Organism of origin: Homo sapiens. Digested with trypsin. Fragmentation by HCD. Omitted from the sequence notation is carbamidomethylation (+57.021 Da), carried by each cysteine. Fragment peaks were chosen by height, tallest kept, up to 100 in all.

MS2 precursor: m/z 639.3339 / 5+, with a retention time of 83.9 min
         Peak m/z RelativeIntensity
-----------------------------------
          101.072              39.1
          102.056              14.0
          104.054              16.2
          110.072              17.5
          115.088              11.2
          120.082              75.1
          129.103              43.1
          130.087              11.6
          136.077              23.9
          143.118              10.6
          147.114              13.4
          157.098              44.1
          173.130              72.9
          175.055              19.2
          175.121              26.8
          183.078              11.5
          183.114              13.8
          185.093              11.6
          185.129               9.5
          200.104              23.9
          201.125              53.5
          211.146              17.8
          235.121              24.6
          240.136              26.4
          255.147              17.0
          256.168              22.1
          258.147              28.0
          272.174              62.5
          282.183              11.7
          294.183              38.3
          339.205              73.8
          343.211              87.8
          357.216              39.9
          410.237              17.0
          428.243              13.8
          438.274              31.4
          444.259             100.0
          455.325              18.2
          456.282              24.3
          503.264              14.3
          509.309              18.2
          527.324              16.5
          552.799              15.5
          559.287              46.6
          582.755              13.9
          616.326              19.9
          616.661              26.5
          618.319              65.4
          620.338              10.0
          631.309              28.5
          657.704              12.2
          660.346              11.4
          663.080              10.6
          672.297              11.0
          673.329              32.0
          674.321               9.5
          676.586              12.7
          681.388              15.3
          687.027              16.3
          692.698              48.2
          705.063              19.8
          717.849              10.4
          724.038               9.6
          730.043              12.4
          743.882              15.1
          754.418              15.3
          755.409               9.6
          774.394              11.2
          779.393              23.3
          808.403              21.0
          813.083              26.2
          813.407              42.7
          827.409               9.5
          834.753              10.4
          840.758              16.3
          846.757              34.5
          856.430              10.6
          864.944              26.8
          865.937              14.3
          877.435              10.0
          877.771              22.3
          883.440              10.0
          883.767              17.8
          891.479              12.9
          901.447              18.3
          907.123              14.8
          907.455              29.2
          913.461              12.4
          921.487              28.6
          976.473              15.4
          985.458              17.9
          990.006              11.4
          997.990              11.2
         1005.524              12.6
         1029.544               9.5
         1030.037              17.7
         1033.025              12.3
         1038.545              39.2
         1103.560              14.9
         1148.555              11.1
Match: VGVTVAQTTMEPHLLEACVRDVLNDTAPR - secure, 98%
Monoisotopic mass: 3191.6067 Da
Precursor error: +8.3 ppm
Intensity explained: 56%
Protein match: Glutamine--tRNA ligase (QARS1, P47897)
Protein positions: 539-567
Species: Homo sapiens
Neutral mass: 3191.633 Da
Order not shown by the fragments: V1-G2, M10-E11, A17-L23
Peak identities: y1+ = 175.12; y2+ = 272.17; y3+ = 343.21; y4+ = 444.26; y5+ = 559.29; y6+ = 673.33; y13++ = 743.88; y14++ = 808.40; y15++ = 864.94; y16++ = 921.49; y17+++ = 660.35; y18++ = 1038.55; y18+++ = 692.70; y20+++ = 779.39; y21+++ = 813.08; y22+++ = 846.76; b2+ = 157.10; b3+ = 256.17; b4+ = 357.22; b5+ = 456.28; b6+ = 527.32; y2-NH3+ = 255.15; y15-NH3++ = 856.43; y18-H2O++ = 1029.54; y18-NH3++ = 1030.04; b4-H2O+ = 339.21; b5-H2O+ = 438.27; b6-H2O+ = 509.31; a2+ = 129.10; internal VT-CO = 173.13; internal VT-H2O = 183.11; internal AQ = 200.10; internal VT = 201.13; internal PH = 235.12; internal GVT-H2O = 240.14; internal GVT = 258.15; Q immonium = 101.07; E immonium = 102.06; M immonium = 104.05; H immonium = 110.07